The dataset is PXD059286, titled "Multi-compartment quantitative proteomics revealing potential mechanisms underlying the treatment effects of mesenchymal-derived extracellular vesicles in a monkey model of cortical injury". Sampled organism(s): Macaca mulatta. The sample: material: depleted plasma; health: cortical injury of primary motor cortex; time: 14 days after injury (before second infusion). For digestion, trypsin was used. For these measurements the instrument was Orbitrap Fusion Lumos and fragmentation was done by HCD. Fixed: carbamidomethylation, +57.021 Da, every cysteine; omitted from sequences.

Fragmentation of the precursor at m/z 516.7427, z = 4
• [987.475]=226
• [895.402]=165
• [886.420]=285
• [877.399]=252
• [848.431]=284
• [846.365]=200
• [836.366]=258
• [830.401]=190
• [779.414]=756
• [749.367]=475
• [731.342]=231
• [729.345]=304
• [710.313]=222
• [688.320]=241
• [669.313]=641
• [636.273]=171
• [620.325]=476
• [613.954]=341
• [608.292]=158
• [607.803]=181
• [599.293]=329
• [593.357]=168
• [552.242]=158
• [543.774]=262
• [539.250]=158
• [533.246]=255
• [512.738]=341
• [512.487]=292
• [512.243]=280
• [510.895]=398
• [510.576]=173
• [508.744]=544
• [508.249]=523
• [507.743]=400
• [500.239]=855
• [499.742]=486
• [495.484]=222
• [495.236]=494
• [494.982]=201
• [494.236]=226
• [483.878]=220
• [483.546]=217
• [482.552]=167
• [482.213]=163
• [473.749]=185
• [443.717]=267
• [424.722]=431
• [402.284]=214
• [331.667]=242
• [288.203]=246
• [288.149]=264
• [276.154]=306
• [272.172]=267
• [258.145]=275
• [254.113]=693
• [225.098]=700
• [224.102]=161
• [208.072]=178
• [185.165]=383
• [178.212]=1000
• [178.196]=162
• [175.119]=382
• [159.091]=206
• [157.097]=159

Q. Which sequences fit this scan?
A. SHKSYSCQVTHEGSTVEK
Confidence: almost certain
Competing matches: none

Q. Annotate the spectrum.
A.
y2: 276.154
y6: 620.325
y7: 749.367
y8: 886.420
y8^2: 443.717
y9: 987.475
y9^2: 494.236
y10^2: 543.774
y11^2: 607.803
y13^2: 731.342
y16^3: 613.954
y17^4: 494.982
b2: 225.098
b12^3: 482.213
y2-H2O: 258.145
y11-NH3^2: 599.293
b15-H2O^2: 836.366
prec-H2O^4: 512.243
prec-NH3^4: 512.487
b12^3 M+1: 482.552
prec-NH3^4 M+1: 512.738